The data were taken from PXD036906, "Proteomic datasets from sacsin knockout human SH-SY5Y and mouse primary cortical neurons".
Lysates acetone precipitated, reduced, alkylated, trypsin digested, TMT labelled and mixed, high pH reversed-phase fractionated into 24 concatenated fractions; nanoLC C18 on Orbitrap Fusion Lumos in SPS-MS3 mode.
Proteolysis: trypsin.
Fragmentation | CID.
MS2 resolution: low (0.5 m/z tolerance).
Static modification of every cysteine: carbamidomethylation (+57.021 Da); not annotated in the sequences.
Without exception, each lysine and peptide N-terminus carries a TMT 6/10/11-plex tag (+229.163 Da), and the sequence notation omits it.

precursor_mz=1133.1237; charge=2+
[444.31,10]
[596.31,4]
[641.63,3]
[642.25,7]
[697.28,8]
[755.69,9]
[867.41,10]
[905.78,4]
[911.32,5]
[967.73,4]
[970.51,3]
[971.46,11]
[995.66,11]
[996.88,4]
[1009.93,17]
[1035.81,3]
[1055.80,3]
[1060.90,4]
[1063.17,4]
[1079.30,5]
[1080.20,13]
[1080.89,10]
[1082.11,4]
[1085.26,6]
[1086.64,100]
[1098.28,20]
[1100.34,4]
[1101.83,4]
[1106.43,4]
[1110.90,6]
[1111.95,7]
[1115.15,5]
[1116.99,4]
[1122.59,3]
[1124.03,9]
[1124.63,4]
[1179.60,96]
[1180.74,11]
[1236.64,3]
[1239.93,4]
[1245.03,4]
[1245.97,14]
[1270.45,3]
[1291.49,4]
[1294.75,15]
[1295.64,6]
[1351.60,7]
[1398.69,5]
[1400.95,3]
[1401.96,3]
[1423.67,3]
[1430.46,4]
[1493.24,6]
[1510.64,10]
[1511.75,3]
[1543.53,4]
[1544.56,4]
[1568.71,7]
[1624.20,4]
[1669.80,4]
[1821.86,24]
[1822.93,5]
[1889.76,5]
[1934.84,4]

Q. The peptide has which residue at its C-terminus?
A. Lysine (K)

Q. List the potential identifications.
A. TLPTLSEDPSGAGITGYK
Assignment confidence: almost certain

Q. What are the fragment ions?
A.
* 444.31 = b2
* 596.31 = y3
* 642.25 = b4
* 697.28 = y4
* 755.69 = y13(2+) or b5
* 867.41 = y6
* 911.32 = y16(2+)
* 971.46 = b7
* 995.66 = y8
* 1086.64 = b8
* 1124.03 = p-H2O(2+)
* 1179.60 = y10
* 1180.74 = y10 13C
* 1270.45 = b10
* 1294.75 = y11
* 1295.64 = y11 13C
* 1398.69 = b12
* 1423.67 = y12
* 1510.64 = y13
* 1511.75 = y13 13C
* 1568.71 = b14
* 1669.80 = b15
* 1821.86 = y16
* 1822.93 = y16 13C
* 1889.76 = b17
* 1934.84 = y17

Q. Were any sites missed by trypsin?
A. It has none.

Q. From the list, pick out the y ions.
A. y3, y4, y6, y8, y10, y11, y12, y13, y16 and y17.

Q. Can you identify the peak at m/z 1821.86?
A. m/z 1821.86 is identified as y16, representing the last 16 residues (PTLSEDPSGAGITGYK), charge 1+.

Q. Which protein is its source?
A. Transient receptor potential cation channel subfamily V member 2 (Trpv2, Q9WTR1), residues 713 to 730.